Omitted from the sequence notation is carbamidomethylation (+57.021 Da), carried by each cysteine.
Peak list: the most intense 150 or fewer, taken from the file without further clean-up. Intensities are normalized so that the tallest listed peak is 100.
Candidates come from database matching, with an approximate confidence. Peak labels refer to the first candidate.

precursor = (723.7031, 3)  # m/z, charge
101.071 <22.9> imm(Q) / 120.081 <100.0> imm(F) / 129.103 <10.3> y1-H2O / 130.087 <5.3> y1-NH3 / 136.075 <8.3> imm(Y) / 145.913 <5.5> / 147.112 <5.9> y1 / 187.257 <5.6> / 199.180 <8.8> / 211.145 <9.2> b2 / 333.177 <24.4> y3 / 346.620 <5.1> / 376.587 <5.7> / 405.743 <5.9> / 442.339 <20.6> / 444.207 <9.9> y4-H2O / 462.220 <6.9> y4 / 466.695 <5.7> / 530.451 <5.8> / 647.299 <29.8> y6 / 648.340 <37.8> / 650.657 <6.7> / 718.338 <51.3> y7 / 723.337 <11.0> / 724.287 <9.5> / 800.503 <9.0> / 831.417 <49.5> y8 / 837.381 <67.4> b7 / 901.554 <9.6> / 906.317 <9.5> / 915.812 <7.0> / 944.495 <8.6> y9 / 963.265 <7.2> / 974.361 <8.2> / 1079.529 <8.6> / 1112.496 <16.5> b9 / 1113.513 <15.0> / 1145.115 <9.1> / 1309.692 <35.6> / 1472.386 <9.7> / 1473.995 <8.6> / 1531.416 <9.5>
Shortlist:
- LPFSYNDFQLIIAANEGEK (confidence 99%)
Mods: none
Elemental formula: C100H149N23O31
Theoretical neutral mass: 2168.0790 Da
Mass error: +3.9 ppm
Share of listed intensity explained: 60%

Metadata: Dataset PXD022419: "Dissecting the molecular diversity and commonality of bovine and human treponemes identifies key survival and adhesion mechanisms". Conditions of this sample: material: cell pellet. Digest: trypsin. The experiment used Q Exactive as its mass spectrometer.